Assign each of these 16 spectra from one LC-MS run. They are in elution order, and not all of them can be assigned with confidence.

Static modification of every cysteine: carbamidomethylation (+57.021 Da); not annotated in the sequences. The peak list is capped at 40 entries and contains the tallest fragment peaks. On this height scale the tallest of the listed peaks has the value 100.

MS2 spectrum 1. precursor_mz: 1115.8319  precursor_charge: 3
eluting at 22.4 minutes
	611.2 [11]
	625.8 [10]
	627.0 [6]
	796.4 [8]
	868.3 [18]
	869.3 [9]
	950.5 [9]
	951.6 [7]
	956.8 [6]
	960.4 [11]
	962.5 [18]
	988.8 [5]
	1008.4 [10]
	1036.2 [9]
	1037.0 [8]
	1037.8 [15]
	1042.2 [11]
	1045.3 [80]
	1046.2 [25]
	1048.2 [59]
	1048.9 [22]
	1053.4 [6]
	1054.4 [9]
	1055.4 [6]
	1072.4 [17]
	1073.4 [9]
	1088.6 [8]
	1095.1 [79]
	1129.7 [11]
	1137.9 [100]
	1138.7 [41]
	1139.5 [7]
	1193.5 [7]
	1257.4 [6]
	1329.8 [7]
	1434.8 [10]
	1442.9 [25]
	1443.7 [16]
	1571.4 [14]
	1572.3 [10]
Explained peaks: no ion series assigned
Candidates, best first: unidentified

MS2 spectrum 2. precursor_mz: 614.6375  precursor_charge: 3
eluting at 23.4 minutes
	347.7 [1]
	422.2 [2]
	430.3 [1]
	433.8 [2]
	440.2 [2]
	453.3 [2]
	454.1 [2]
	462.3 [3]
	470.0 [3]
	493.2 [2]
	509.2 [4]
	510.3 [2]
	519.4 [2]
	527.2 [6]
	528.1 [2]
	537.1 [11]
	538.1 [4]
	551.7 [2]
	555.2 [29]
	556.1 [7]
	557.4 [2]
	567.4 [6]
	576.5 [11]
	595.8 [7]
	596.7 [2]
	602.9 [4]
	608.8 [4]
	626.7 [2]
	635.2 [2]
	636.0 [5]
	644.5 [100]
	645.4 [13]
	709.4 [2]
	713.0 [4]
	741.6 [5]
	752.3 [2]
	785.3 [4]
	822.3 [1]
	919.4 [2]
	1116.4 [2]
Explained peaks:
462.3: y9++
527.2: a6
537.1: b6-H2O or b12++
555.2: b6
556.1: b6 isotope
557.4: y17+++
567.4: y11++
576.5: y18+++
595.8: y12++
608.8: precursor-H2O+++
644.5: y13++
709.4: b8
713.0: y14++
741.6: y15++
919.4: b10
Candidates, best first: {"DGTSGHPGPIGPP[Oxidation]GPRGNR": "less likely, 35%", "something else": "more likely than not, 65%"}

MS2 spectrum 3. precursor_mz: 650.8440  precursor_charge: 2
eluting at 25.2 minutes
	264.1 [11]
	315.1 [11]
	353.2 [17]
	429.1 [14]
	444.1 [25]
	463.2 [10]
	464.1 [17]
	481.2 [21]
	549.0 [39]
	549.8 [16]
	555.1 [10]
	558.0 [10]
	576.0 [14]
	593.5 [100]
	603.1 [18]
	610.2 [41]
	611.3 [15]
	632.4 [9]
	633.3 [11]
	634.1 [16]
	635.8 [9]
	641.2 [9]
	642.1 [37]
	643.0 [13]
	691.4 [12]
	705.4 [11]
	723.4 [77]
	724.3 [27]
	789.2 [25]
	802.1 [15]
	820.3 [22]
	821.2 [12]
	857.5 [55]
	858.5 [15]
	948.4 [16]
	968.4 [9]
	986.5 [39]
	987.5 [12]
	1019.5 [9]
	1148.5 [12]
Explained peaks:
264.1: y2-H2O
315.1: b3
353.2: y3
429.1: y7++
444.1: b4
463.2: y4-H2O
464.1: y4-NH3
481.2: y4
549.0: y9-H2O++
558.0: y9++
593.5: y10++
610.2: y5
611.3: y5 isotope
642.1: precursor-H2O++
691.4: b6
723.4: y6
724.3: y6 isotope
820.3: b7
821.2: b7 isotope
857.5: y7
858.5: y7 isotope
948.4: b8
968.4: y8-H2O
986.5: y8
987.5: y8 isotope
1019.5: b9
1148.5: b10
Candidates, best first: {"DAQEK[Label:13C(6)]LEQAEK[Label:13C(6)]": "almost certain, 99%"}
Elemental formula: C41[13C]12H89N15O22
Mass error: +1.9 ppm
Explained intensity: 79%
From protein: Tropomyosin beta chain (Tpm2, P58774)
Species: Mus musculus

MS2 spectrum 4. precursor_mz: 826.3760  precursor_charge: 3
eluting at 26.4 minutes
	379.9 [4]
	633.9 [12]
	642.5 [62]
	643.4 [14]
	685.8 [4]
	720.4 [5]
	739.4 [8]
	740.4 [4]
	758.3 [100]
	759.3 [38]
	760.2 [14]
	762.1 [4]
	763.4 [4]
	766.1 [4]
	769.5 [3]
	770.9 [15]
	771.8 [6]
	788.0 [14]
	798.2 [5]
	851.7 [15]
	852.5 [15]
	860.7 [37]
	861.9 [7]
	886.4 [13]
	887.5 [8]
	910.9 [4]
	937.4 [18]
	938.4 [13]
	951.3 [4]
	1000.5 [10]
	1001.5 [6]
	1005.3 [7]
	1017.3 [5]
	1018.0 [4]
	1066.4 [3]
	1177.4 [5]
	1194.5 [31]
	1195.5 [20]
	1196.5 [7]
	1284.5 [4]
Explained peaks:
642.5: y13++
685.8: y14++
739.4: b17++
758.3: y7
759.3: y7 isotope
770.9: y16++
851.7: b20-H2O++ or b20-NH3++
860.7: b20++
886.4: y9
887.5: y9 isotope
937.4: b11
938.4: b11 isotope
1000.5: y10
1001.5: y10 isotope
1194.5: b14
1195.5: b14 isotope
Candidates, best first: {"GDAGPAGPKGEP[Oxidation]GSPGENGAP[Oxidation]GQMGPR": "less likely, 20%", "GDAGPAGPKGEP[Oxidation]GSPGENGAPGQM[Oxidation]GPR": "less likely, 15%", "GDAGPAGPKGEP[Oxidation]GSPGENGAPGQMGP[Oxidation]R": "less likely, 5%", "something else": "about even, 60%"}
Too few site-determining ions to place the modification firmly.

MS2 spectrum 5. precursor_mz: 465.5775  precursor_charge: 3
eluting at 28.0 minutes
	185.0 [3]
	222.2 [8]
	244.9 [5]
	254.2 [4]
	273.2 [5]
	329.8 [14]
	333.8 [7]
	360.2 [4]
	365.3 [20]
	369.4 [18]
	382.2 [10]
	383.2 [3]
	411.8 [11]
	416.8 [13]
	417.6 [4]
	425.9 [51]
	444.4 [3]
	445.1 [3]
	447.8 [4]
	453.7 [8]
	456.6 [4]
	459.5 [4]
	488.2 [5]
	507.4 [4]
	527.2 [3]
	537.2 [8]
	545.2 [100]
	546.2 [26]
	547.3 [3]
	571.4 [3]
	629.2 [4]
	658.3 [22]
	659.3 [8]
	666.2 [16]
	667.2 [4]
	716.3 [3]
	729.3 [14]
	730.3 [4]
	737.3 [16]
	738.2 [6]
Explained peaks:
222.2: b2
254.2: y2
273.2: y4++
329.8: y5++
365.3: y6++
369.4: b7++
382.2: y3
383.2: y3 isotope
416.8: b8-H2O++
425.9: b8++
507.4: b9++
527.2: y4-H2O
537.2: b5
545.2: y4
546.2: y4 isotope
571.4: b10++
658.3: y5
659.3: y5 isotope
666.2: b6
667.2: b6 isotope
729.3: y6
730.3: y6 isotope
737.3: b7
738.2: b7 isotope
Candidates, best first: {"SK[Label:13C(6)]DEAEALYQTK[Label:13C(6)]": "almost certain, 99%"}
Elemental formula: C47[13C]12H95N15O23
Mass error: -1.5 ppm
Explained intensity: 84%
From protein: Keratin, type II cytoskeletal 1b (Krt77, Q6IFZ6)
Species: Mus musculus

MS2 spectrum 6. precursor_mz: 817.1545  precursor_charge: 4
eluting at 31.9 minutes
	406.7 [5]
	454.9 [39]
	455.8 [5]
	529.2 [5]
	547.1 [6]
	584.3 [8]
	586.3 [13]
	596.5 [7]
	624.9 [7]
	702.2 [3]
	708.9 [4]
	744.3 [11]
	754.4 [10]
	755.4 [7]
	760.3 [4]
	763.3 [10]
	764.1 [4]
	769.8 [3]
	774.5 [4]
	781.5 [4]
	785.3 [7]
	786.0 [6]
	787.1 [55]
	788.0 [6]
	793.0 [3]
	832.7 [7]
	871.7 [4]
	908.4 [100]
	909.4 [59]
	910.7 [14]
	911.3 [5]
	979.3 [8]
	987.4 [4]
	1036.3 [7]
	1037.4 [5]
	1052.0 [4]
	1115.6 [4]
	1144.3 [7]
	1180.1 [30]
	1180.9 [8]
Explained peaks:
454.9: y10++
529.2: y5
584.3: b6
586.3: y6
624.9: b14++
708.9: b16++
744.3: b25+++
754.4: y8 or b8
763.3: b26+++
787.1: b27+++
908.4: y10
909.4: y10 isotope
979.3: y11
987.4: b22++
1036.3: y12
1037.4: y12 isotope
1115.6: b25++
1144.3: b26++
1180.1: b27++
Candidates, best first: {"AGERGLP[Oxidation]GPP[Oxidation]GAVGPAGKDGEAGAQGAPGPAGPAGER": "less likely, 30%", "something else": "more likely than not, 70%"}

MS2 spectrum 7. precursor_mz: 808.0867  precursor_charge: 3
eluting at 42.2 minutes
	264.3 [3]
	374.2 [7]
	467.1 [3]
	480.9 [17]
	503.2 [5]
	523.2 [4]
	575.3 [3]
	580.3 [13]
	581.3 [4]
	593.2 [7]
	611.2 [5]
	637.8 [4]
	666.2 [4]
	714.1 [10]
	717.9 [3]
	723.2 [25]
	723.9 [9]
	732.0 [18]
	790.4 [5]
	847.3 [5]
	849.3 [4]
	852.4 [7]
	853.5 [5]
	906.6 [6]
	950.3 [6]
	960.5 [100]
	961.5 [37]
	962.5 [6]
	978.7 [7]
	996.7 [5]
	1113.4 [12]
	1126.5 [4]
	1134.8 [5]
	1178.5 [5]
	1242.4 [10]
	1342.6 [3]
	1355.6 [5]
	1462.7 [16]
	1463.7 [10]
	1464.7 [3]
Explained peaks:
467.1: b6
480.9: y10++
523.2: y5
580.3: y6
581.3: y6 isotope
593.2: b8-H2O
611.2: b8
637.8: b15-H2O++
723.2: b17-H2O++ or b17-NH3++
732.0: b17++
790.4: y8
847.3: y9
906.6: y19++
960.5: y10
961.5: y10 isotope
978.7: y21++
1134.8: y25++
1178.5: b14
1462.7: b17
1463.7: b17 isotope
Candidates, best first: {"GPPGSAGSPGKDGLNGLP[Oxidation]GPIGPPGPR": "about even, 40%", "something else": "about even, 60%"}

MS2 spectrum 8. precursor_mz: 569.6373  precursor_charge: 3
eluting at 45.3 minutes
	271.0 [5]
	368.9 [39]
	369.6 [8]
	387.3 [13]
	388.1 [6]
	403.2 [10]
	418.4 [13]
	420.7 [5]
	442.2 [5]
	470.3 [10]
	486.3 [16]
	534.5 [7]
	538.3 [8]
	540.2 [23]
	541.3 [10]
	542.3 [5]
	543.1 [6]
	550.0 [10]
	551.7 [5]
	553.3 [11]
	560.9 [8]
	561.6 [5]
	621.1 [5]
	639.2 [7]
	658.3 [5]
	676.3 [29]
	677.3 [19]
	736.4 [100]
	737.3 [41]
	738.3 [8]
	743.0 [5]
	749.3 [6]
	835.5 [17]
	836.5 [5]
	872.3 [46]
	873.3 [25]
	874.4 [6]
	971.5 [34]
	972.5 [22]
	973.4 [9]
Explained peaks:
368.9: y6++
387.3: b6++
403.2: y3
418.4: y7++
486.3: b8++
540.2: y4
541.3: y4 isotope
658.3: b5-H2O
676.3: b5
736.4: y6
737.3: y6 isotope
835.5: y7
836.5: y7 isotope
872.3: b7
873.3: b7 isotope
971.5: b8
972.5: b8 isotope
Candidates, best first: {"[Carbamyl]-DRPTYPVVPVHLDR": "more likely than not, 70%", "something else": "less likely, 30%"}

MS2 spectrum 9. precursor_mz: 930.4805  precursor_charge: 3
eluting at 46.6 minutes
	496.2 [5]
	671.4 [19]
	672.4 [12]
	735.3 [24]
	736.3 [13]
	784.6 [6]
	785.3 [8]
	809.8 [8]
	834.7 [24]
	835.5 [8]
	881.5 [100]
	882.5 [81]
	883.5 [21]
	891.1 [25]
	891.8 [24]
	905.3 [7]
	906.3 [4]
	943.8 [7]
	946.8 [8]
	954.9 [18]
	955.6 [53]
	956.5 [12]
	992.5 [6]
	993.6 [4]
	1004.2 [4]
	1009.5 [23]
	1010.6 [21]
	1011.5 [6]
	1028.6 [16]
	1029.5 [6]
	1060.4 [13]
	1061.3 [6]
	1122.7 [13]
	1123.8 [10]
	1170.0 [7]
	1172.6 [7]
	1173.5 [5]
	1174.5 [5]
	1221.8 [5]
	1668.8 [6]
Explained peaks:
671.4: y6
735.3: b8
736.3: b8 isotope
785.3: b17++
809.8: y15++
834.7: b18++
881.5: y8
891.1: b19++
905.3: b10
906.3: b10 isotope
954.9: b20++
992.5: y9-NH3
993.6: y9-NH3 isotope
1009.5: y9
1060.4: b22++
1122.7: y10
1123.8: y10 isotope
1170.0: y23++
1172.6: b13
1173.5: b13 isotope
1221.8: y11
Candidates, best first: {"GEAGHP[Oxidation]GLP[Oxidation]GPP[Oxidation]GPP[Oxidation]GEVIQPLPIQASR": "less likely, 35%", "something else": "more likely than not, 65%"}

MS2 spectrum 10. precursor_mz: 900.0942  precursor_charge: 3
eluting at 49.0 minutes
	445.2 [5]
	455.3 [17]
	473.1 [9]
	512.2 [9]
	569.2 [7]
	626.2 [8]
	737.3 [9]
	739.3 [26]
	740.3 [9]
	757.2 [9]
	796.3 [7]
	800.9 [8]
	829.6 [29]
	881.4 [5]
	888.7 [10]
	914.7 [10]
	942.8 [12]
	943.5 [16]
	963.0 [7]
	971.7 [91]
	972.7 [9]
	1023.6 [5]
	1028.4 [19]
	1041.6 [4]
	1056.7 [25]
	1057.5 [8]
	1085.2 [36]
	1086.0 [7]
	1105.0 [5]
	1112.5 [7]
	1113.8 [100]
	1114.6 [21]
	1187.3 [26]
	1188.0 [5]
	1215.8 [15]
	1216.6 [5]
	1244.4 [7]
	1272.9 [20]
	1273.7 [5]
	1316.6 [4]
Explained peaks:
445.2: a6
455.3: b6-H2O
473.1: b6
512.2: b7-H2O
569.2: b8-H2O
626.2: b9-H2O
737.3: y9
739.3: b10-H2O
740.3: b10-H2O isotope
757.2: b10
796.3: b11-H2O
800.9: y19++
829.6: y20++ or y31+++
881.4: y33+++
914.7: y22++
942.8: y23++
971.7: y24++
1023.6: b14-H2O
1028.4: y25++
1041.6: b14
1056.7: y26++
1085.2: y27++
1112.5: y14
1113.8: y28++
1187.3: y29++
1215.8: y30++
1244.4: y31++
1272.9: y32++
1316.6: y16
Candidates, best first: {"GPGGGFGGGIGGGIGGGR[Methyl]GFGGGGFGGGYGGGGR": "less likely, 35%", "something else": "more likely than not, 65%"}

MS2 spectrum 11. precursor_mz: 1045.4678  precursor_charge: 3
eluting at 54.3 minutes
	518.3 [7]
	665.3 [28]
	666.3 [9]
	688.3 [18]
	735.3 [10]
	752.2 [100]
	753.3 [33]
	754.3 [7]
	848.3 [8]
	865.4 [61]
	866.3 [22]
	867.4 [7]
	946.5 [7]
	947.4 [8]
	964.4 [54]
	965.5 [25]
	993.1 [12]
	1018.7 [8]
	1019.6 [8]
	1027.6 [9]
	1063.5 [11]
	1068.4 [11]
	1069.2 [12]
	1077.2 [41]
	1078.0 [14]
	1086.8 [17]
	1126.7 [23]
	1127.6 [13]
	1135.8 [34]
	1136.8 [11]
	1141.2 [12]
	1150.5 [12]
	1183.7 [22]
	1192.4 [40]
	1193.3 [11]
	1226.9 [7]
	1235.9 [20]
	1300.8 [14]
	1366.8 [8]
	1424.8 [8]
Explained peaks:
518.3: y4
665.3: y5
666.3: y5 isotope
735.3: y6-NH3
752.2: y6
753.3: y6 isotope
848.3: y7-NH3
865.4: y7
866.3: y7 isotope
946.5: y8-H2O
947.4: y8-NH3
964.4: y8
965.5: y8 isotope
993.1: b17++
1027.6: b18-H2O++
1063.5: y9
1126.7: b20-H2O++
1135.8: b20++
1141.2: y20++
1150.5: y10
1192.4: b21++
1235.9: b22++
1366.8: b24++
Candidates, best first: {"MFFDAELSQM[Oxidation]QTHVSDTSVVLSM[Oxidation]DNNR": "less likely, 35%", "something else": "more likely than not, 65%"}

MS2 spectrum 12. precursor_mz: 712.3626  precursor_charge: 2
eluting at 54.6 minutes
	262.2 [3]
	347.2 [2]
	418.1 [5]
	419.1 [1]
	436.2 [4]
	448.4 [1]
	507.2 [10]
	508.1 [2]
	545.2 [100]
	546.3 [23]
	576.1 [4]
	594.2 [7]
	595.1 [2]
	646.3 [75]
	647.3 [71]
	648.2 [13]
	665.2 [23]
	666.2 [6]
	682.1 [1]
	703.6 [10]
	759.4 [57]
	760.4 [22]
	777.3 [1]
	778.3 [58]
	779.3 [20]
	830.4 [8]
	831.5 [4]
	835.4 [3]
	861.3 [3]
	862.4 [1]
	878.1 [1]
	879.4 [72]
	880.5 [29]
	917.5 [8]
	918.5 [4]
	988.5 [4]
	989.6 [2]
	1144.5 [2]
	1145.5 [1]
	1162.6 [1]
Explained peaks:
262.2: y2
347.2: b3-H2O
418.1: b4-H2O
436.2: b4
507.2: b5
508.1: b5 isotope
545.2: y5
546.3: y5 isotope
576.1: b6-H2O
594.2: b6
595.1: b6 isotope
646.3: y6
665.2: b7
666.2: b7 isotope
703.6: precursor-H2O++
759.4: y7
760.4: y7 isotope
778.3: b8
779.3: b8 isotope
830.4: y8
831.5: y8 isotope
861.3: b9-H2O
879.4: b9
880.5: b9 isotope
917.5: y9
918.5: y9 isotope
988.5: y10
989.6: y10 isotope
1144.5: b12-H2O
1162.6: b12
Candidates, best first: {"[Carbamyl]-SFSAASAITPSVSR": "highly likely, 85%", "something else": "less likely, 15%"}
Elemental formula: C60H98N18O22
Mass error: +0.2 ppm
Explained intensity: 86%
From protein: Keratin, type II cytoskeletal 5 (Krt5, Q922U2)
Species: Mus musculus

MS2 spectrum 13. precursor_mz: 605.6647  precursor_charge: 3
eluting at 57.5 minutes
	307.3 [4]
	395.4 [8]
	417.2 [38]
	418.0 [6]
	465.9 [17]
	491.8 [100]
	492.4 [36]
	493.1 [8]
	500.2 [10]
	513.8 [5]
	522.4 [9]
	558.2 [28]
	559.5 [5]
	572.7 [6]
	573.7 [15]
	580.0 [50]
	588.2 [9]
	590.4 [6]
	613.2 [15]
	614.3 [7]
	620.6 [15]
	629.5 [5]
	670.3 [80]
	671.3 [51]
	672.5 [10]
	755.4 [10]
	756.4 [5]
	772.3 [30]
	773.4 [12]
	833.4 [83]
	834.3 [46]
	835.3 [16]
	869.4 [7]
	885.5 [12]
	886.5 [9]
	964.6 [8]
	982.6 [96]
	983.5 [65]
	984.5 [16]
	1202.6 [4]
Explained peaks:
307.3: b5++
417.2: b7++
465.9: b8++
491.8: y8++
500.2: b4
522.4: b9++
558.2: y4
572.7: b10++
573.7: y9++
613.2: b5
614.3: b5 isotope
620.6: b11-H2O++ or b11-NH3++
629.5: b11++
670.3: b6
755.4: y6-NH3
756.4: y6-NH3 isotope
772.3: y6
773.4: y6 isotope
833.4: b7
834.3: b7 isotope
885.5: y7
886.5: y7 isotope
982.6: y8
983.5: y8 isotope
1202.6: y10
Candidates, best first: {"HSQFIGYPITLYLEK[Label:13C(6)]": "almost certain, 99%"}
Elemental formula: C81[13C]6H129N19O23
Mass error: +0.7 ppm
Explained intensity: 75%
From protein: Heat shock protein HSP 90-beta (Hsp90ab1, P11499)
Species: Mus musculus

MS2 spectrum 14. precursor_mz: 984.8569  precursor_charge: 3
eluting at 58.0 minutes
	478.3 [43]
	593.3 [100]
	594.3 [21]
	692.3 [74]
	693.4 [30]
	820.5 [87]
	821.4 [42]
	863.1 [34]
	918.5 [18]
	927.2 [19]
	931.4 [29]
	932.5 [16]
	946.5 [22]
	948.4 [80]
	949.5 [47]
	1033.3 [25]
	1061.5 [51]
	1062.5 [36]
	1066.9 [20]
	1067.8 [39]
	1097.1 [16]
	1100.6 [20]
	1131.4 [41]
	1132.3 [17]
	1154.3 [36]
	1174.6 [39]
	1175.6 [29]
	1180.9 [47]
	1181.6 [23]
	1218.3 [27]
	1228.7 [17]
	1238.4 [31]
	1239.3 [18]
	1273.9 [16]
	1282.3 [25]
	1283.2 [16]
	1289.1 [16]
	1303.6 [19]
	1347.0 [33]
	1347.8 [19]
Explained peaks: no ion series assigned
Candidates, best first: none found

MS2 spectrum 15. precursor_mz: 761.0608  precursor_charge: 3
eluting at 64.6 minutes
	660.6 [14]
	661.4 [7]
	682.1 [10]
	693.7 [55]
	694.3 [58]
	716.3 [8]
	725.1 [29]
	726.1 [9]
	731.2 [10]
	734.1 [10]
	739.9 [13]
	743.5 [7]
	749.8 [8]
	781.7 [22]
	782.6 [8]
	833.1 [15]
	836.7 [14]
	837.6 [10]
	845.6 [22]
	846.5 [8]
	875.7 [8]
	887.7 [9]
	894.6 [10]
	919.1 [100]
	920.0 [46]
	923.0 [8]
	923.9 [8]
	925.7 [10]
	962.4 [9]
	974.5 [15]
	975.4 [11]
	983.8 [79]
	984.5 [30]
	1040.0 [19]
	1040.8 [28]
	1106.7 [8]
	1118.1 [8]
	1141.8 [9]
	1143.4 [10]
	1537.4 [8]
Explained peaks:
660.6: y11++
693.7: y17+++
694.3: b12-H2O++
725.1: y12++
781.7: y13++
845.6: y14++
919.1: y15++
962.4: b8
974.5: y16-H2O++
983.8: y16++
1040.0: y17++
Candidates, best first: {"SDLEM[Oxidation]QIESLNEELAYLK[Label:13C(6)]K[Label:13C(6)]": "highly likely, 90%"}
Elemental formula: C86[13C]12H161N23O36S
Mass error: +0.3 ppm
Explained intensity: 55%
From protein: Keratin, type I cytoskeletal 10 (Krt10, P02535)
Species: Mus musculus

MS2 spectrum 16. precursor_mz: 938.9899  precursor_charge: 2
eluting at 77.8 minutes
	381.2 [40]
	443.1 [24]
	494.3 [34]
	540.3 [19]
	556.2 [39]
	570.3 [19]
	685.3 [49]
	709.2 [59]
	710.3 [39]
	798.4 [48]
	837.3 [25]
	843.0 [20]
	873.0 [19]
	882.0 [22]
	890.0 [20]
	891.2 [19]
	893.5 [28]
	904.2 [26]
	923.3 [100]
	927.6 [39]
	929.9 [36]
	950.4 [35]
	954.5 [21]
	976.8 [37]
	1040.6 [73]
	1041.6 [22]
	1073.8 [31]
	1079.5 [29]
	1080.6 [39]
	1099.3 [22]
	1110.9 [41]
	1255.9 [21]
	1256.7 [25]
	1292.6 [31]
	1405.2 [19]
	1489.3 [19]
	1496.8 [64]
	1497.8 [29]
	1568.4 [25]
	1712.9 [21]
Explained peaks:
381.2: y3
443.1: b4
494.3: y4
540.3: y9++
556.2: b5
685.3: b6
709.2: y6
798.4: b7
837.3: y7
927.6: b8
929.9: precursor-H2O++
950.4: y8
1040.6: b9
1041.6: b9 isotope
1079.5: y9
1496.8: b13
1497.8: b13 isotope
1712.9: b15-H2O
Candidates, best first: {"[Carbamyl]-TLQGLEIELQSQLSM[Oxidation]K": "more likely than not, 75%", "[Carbamyl]-TIQGLEIELQSQLSM[Oxidation]K": "less likely, 15%"}
I/L variants: identical fragment masses.

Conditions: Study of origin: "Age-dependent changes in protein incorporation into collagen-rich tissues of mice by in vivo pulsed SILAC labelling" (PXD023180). The sample under study is from Mus musculus. The digestion used trypsin. Note that fragmentation was by CID. Fragment masses are of low resolution, good to about 0.5 m/z.